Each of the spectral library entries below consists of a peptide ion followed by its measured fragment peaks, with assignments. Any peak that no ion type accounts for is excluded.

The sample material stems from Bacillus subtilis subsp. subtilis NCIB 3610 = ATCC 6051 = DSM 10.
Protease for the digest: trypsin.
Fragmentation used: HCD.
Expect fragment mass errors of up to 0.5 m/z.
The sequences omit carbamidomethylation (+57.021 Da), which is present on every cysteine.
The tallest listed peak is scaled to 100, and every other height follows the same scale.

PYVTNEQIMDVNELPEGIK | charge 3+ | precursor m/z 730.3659
[261.13, 23.5] = b(2)
[300.08, 7.3] = y(3)-17
[317.19, 20.2] = y(3)
[360.10, 31.4] = b(3)
[443.22, 11.9] = b(4)-18
[461.15, 14.0] = b(4)
[543.22, 100.0] = y(5)
[544.34, 23.0] = y(5) isotope
[575.18, 16.2] = b(5)
[656.27, 32.8] = y(6)
[657.28, 10.6] = y(6) isotope
[687.22, 10.8] = b(6)-17
[704.25, 20.7] = b(6)
[767.31, 9.6] = b(13)^2 or y(7)-18
[785.33, 18.5] = y(7)
[814.38, 6.8] = b(7)-18
[832.28, 42.2] = b(7)
[833.33, 12.2] = b(7) isotope
[882.36, 7.0] = y(8)-17
[899.45, 40.9] = y(8)
[900.48, 15.4] = y(8) isotope
[945.41, 24.7] = b(8)
[946.41, 7.7] = b(8) isotope
[998.45, 13.2] = y(9)
[1113.60, 27.1] = y(10)
[1114.61, 12.2] = y(10) isotope
[1191.53, 19.0] = b(10)
[1192.59, 12.1] = b(10) isotope
Match confidence: near certain, 99%

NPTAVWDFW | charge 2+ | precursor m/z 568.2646
[205.10, 100.0] = y(1)
[212.11, 15.0] = b(2)
[285.13, 10.1] = a(3)
[295.13, 17.3] = b(3)-18
[313.35, 29.8] = b(3)
[352.26, 38.4] = y(2)
[366.17, 32.2] = b(4)-18
[384.22, 45.3] = b(4)
[466.21, 18.8] = b(5)-17
[483.16, 45.7] = b(5)
[484.24, 17.5] = b(5) isotope
[559.26, 19.8] = p-18^2
[784.35, 21.8] = b(7)
Match confidence: near certain, 99%

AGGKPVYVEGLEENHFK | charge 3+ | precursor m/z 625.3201
[294.22, 2.4] = y(2)
[314.24, 4.8] = b(4)
[393.17, 13.0] = b(5)-18
[510.20, 5.5] = b(6)
[673.20, 8.6] = b(7)
[674.27, 100.0] = y(5)
[675.35, 4.2] = y(5) isotope
[772.33, 3.5] = b(8)
[785.30, 4.0] = y(6)-18
[803.40, 28.2] = y(6)
[804.51, 2.8] = y(6) isotope
[958.36, 4.9] = b(10)
[973.38, 4.9] = y(8)
[974.47, 2.2] = y(8) isotope
[1102.47, 2.8] = y(9)
Match confidence: near certain, 99%

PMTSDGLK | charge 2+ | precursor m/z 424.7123
[201.15, 57.4] = a(2)
[229.19, 21.3] = b(2)
[242.17, 3.0] = y(2)-18
[260.17, 17.8] = y(2)
[312.14, 2.8] = b(3)-18
[317.27, 54.3] = y(3)
[330.14, 7.1] = b(3)
[399.18, 3.6] = b(4)-18
[415.95, 15.7] = p-18^2
[432.22, 13.9] = y(4)
[501.24, 3.2] = y(5)-18
[514.14, 3.7] = b(5)-18
[519.21, 21.8] = y(5)
[520.24, 3.0] = y(5) isotope
[532.15, 5.1] = b(5)
[589.12, 3.0] = b(6)
[620.25, 100.0] = y(6)
[621.27, 16.9] = y(6) isotope
[733.23, 14.4] = y(7)-18
[751.31, 86.0] = y(7)
[752.27, 18.3] = y(7) isotope
Match confidence: near certain, 99%

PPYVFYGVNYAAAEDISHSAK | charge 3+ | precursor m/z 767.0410
[305.22, 21.3] = y(3)
[358.19, 21.7] = b(3)
[424.24, 8.9] = y(4)-18
[442.28, 27.2] = y(4)
[457.29, 39.5] = b(4)
[458.31, 10.7] = b(4) isotope
[515.01, 24.9] = y(10)^2
[529.28, 41.3] = y(5)
[530.29, 10.2] = y(5) isotope
[550.50, 10.8] = y(11)^2
[601.14, 70.3] = b(10)^2
[604.29, 29.7] = b(5)
[605.35, 11.8] = b(5) isotope
[642.28, 25.2] = y(6)
[643.32, 9.4] = y(6) isotope
[739.35, 13.2] = y(7)-18 or a(6)
[757.39, 34.8] = y(7)
[758.44, 13.5] = y(7) isotope
[824.33, 64.9] = b(7)
[868.37, 8.7] = y(8)-18
[886.37, 38.4] = y(8)
[887.54, 24.1] = y(8) isotope
[895.41, 10.6] = a(8)
[923.40, 49.0] = b(8)
[924.43, 35.4] = b(8) isotope
[957.40, 50.3] = y(9)
[1028.45, 64.0] = y(10)
[1037.50, 100.0] = b(9)
[1099.51, 29.3] = y(11)
[1100.53, 24.6] = y(11) isotope
Match confidence: near certain, 99%